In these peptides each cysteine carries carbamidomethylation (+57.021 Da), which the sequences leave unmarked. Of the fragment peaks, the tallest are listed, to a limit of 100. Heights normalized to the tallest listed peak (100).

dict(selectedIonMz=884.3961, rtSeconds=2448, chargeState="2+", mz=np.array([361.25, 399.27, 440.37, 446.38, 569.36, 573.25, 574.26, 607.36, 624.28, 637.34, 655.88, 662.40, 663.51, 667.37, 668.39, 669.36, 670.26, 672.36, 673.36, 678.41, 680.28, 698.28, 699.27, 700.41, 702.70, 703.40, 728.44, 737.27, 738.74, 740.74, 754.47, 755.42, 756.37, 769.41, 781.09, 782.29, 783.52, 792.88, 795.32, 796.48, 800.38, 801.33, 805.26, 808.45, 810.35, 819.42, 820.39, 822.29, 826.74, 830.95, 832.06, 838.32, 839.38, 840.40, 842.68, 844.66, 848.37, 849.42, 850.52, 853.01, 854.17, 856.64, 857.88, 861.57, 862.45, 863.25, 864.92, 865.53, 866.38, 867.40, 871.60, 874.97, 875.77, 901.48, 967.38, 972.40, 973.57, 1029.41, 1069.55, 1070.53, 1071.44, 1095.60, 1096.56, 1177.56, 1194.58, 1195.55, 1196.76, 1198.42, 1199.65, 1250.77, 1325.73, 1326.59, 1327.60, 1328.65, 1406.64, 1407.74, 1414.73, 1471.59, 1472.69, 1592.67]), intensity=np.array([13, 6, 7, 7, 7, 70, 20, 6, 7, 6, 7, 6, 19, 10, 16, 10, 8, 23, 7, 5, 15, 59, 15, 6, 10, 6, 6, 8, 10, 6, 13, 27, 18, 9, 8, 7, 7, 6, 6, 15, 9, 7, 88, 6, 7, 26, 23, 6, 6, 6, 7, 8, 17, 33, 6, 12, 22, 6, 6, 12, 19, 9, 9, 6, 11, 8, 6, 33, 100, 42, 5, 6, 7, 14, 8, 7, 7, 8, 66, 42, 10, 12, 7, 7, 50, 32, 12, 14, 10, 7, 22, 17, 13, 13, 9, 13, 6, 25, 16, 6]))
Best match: TGHGSEEPTAQVPDADR isolated at M+1
Estimated confidence: very likely, 90%
Chemical formula: C71H111N23O30
Calculated mass: 1765.7867 Da
Cleavages seen: 12 of 16
Protein match: von Willebrand factor type A domain protein (MXAN_0776, Q1DE81)
Protein positions: 161-177
Protein's organism: Myxococcus xanthus
Precursor neutral mass: 1766.778 Da (M+1 peak)
Order taken from the database: T1-G2, T9-A10, P13-D14, A15-D16
Ions assigned:
y3	361.25
b6	569.36
y5	573.25
y5 M+1	574.26
y6	672.36
y6 M+1	673.36
b7-H2O	680.28
b7	698.28
b7 M+1	699.27
b8	795.32
y7	800.38
y15 2+	805.26
precursor-H2O 2+	874.97
b10	967.38
y9	972.40
y10	1069.55
y10 M+1	1070.53
b11	1095.60
b11 M+1	1096.56
b12-NH3	1177.56
b12	1194.58
b12 M+1	1195.55
y12	1327.60
y12 M+1	1328.65
b14	1406.64
y13	1414.73
y14	1471.59
y14 M+1	1472.69
b16	1592.67

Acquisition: The sample derives from Myxococcus xanthus DK 1622. Proteomics of Myxococcus xanthus colony boundaries formed between wild-type DK1622 and the incompatible immunity mutant ΔMXAN_0049 on agar plates. Cells from the boundary zone are compared with cells from non-boundary interaction zones (DK1622 against DK1622 and ΔMXAN_0049 against ΔMXAN_0049), with three biological replicates each. Sample details: strain: DK1622; material: colony cells from interaction zone; medium: CTT agar (1.5%); pairing: wild type with wild type (non-boundary); genotype: wild type. Digest: trypsin. How were the spectra acquired? On LTQ Orbitrap Velos, using CID. Fragment m/z values are accurate only to about 0.5.